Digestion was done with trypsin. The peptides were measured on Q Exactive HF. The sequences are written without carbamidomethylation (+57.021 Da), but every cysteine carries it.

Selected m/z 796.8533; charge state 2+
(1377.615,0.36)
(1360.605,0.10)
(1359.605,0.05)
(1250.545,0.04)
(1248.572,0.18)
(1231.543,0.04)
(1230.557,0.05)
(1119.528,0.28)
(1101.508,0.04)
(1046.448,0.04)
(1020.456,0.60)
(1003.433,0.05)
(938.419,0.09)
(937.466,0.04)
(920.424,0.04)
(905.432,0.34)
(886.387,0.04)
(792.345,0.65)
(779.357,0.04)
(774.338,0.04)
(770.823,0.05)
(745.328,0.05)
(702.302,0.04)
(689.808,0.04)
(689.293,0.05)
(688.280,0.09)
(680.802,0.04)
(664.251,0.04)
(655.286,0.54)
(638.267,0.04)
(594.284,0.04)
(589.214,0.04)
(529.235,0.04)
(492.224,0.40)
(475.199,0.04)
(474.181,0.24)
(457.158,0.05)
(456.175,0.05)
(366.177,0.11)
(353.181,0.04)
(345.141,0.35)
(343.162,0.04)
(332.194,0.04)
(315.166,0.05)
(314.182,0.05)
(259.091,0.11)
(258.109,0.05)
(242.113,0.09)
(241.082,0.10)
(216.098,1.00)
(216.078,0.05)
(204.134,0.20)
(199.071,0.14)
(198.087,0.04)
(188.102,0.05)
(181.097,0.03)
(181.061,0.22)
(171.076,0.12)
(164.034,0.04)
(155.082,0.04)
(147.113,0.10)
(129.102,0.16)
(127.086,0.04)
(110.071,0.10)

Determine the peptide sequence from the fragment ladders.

The precursor at m/z 796.8533 with charge 2+ has a neutral mass of 1591.692 Da.

Starting from water plus a proton (19.018), the y series reads from the C-terminus:
y1 147.113: +128.095 = K
y2 204.134: +57.021 = G
y3 332.194: +128.060 = Q
y4 492.224: +160.030 = C(+57.02)
y5 655.286: +163.062 = Y
y6 792.345: +137.059 = H
y7 905.432: +113.087 = L/I
y8 1020.456: +115.024 = D
y9 1119.528: +99.072 = V
y10 1248.572: +129.044 = E
y11 1377.615: +129.043 = E
From the last y ion to the whole peptide (MH+): 215.08 = a gap consistent with N + T, or Q + S

Series: b; read from: N-terminus; start: a proton (1.007):
b2 216.098: +215.091 = a gap consistent with N + T, or Q + S
b3 345.141: +129.043 = E
b4 474.181: +129.040 = E
b6 688.280: +214.099 = a gap consistent with D + V
b8 938.419: +250.139 = a gap consistent with H + L/I

Sequence with mass gaps: [215.091 Da]EEVDLHYCQGK. L = Leu or Ile.

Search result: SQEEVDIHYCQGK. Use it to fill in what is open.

The gap of 215.091 is SQ, calculated 215.091.
The peptide's calculated mass is 1591.694 Da.

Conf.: 99%
Labelled peaks: immonium H 110.071 | y1-H2O 129.102 | y1 147.113 | a2 188.102 | b2-H2O 198.087 | b2-NH3 199.071 | y2 204.134 | b2 216.098 | int EE-H2O 241.082 | int QE 258.109 | int EE 259.091 | y3-H2O 314.182 | y3-NH3 315.166 | y3 332.194 | b3 345.141 | int DIH 366.177 | b4-H2O 456.175 | b4-NH3 457.158 | b4 474.181 | y4-NH3 475.199 | y4 492.224 | y5-NH3 638.267 | y5 655.286 | y11-NH3(2+) 680.802 | b6 688.280 | y6 792.345 | y7 905.432 | b8 938.419 | y8-NH3 1003.433 | y8 1020.456 | y9-H2O 1101.508 | y9 1119.528 | y10-H2O 1230.557 | y10-NH3 1231.543 | y10 1248.572 | y11-H2O 1359.605 | y11 1377.615